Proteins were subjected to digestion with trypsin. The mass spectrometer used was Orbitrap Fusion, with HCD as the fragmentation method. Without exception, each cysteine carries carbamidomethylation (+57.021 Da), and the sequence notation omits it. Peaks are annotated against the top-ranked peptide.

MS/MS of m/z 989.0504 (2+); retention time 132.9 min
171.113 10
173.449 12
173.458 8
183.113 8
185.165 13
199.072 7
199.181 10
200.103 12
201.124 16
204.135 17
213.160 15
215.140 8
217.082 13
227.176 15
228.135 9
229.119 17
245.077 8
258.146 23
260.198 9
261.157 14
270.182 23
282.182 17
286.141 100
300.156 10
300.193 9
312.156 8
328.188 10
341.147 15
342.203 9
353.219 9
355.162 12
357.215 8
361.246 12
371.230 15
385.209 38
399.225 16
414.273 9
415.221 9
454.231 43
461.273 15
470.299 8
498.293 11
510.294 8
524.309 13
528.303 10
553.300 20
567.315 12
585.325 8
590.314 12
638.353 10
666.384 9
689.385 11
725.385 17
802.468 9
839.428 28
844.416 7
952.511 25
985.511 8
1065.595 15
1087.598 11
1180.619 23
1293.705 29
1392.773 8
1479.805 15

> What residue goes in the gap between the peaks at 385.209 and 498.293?
Observed 113.084, residue mass 113.084, matched to leucine or isoleucine (L/I).

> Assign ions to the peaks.
ion	m/z
y2 +IK	260.20
y3 +T	361.25
y4 +Y	524.31
y5 +N	638.35
y6 +S	725.39
y7 +N	839.43
y8 +L	952.51
y9 +I	1065.60
y10 +D	1180.62
y11 +L	1293.71
y12 +V	1392.77
y13 +S	1479.81
b3 +DGI	286.14
b4 +V	385.21
b5 +L	498.29
b6 +S	585.33
b6-H2O	567.32
b7-H2O	666.38
a3	258.15
a4	357.22
a5	470.30
int. GI	171.11
int. LS-H2O	183.11
int. IV-CO	185.17
int. IL-CO	199.18
int. LS	201.12
int. IV	213.16
int. TI	215.14
int. IL	227.18
int. LN	228.14
int. LD	229.12
int. VLS-H2O	282.18
int. VLS	300.19
int. VLD	328.19
int. LDI	342.20
int. SVLD	415.22

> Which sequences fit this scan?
{"DGIVLSVLDILNSNYTIK": 0.99}
Probable second peptide in the scan: VGLTSSANNVNLDEMDTLVDALVESLNK/3 at m/z 987.83, with y2 261.16, b3 270.18, b4 371.23, y4 461.27, y5 590.31, y6 689.39, y7 802.47, b9 844.42, y10 1087.60